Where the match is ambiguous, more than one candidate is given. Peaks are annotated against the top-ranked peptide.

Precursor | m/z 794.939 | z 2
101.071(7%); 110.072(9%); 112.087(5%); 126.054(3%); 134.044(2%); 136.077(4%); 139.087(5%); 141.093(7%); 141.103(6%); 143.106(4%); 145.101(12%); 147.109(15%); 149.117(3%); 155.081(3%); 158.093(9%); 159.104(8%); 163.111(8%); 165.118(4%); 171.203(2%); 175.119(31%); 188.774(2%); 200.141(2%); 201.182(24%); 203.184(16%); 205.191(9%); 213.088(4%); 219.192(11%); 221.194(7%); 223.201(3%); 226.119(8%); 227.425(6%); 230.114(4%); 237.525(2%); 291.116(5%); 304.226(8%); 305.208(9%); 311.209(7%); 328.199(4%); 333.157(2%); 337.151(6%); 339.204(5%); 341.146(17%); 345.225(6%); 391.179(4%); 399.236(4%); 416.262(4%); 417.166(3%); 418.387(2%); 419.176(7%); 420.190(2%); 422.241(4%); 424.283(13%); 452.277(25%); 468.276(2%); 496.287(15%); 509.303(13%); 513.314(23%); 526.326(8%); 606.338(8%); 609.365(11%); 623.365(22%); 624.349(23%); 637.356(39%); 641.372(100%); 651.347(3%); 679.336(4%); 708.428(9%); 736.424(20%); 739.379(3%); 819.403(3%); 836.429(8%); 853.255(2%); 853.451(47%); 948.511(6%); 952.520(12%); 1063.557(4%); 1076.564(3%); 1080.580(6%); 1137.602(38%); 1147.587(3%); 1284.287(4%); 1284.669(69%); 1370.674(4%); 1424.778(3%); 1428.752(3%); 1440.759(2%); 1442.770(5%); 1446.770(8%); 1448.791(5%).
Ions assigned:
mz,ion
175.119,y1
345.225,y3
416.262,y4
513.314,y5
641.372,y6
853.451,y8
952.520,y9
1080.580,y10
1137.602,y11
452.277,b1
509.303,b2
637.356,b3
736.424,b4
948.511,b6
1076.564,b7
158.093,y1-NH3
328.199,y3-NH3
399.236,y4-NH3
496.287,y5-NH3
624.349,y6-NH3
739.379,y7-NH3
836.429,y8-NH3
1063.557,y10-NH3
424.283,a1
609.365,a3
213.088,internal PD
226.119,internal QP
339.204,internal PAGL
341.146,internal PDQ
101.071,immonium Q
112.087,immonium R-NH3
Match: [iTRAQ8plex]-FGQVPDQPAGLR (high, 99%)
Theoretical neutral mass: 1587.8676 Da
Intensity explained: 56%
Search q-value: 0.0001
Measured neutral mass: 1587.863 Da
Residues whose order the peaks leave open: P5-D6, G10-L11

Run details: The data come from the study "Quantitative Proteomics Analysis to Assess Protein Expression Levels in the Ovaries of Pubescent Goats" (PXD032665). The sample was obtained from Capra hircus. Recorded for this sample: strain: Anhui white goat; material: ovary; itraq mix: prepubertal and pubertal ovaries. The sample was digested using trypsin. Data acquired on Q Exactive HF.